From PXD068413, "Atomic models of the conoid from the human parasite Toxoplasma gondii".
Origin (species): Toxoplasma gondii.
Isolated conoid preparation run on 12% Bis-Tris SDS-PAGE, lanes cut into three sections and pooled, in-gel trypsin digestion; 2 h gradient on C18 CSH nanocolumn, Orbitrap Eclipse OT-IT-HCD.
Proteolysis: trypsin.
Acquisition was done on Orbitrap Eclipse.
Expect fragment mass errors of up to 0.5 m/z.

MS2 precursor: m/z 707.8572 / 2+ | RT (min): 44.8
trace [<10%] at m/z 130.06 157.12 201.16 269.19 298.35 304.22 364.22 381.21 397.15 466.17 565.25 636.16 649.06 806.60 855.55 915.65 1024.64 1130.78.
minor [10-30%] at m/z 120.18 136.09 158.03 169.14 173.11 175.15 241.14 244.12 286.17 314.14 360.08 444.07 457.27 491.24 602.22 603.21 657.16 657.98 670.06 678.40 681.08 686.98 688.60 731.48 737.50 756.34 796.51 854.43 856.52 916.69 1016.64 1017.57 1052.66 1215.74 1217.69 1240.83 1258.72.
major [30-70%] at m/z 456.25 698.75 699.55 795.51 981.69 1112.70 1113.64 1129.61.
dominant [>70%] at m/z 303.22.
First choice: REPGPAEFLDGAR
Assignment confidence: 99%
Modifications: none; Monoisotopic mass: 1413.7001 Da; Precursor mass error: -0.2 ppm; Explained intensity: 32%; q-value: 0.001; Protein match: Kelch repeat and K+ channel tetramerization domain containing protein (TGRH88_068680, A0A7J6K2F7); Residues: 266-278; Taxon: Toxoplasma gondii; Residues whose order the peaks leave open: P3-E7, F8-D10, G11-A12
Matched peaks: 120.18 -> immonium F, 157.12 -> y1-H2O, 175.15 -> y1, 269.19 -> b2-NH3, 286.17 -> b2, 303.22 -> y3, 678.40 -> y6, 698.75 -> parent-H2O++, 737.50 -> b7, 856.52 -> a8, 1112.70 -> b10, 1129.61 -> y11, 1130.78 -> y11 isotope, 1258.72 -> y12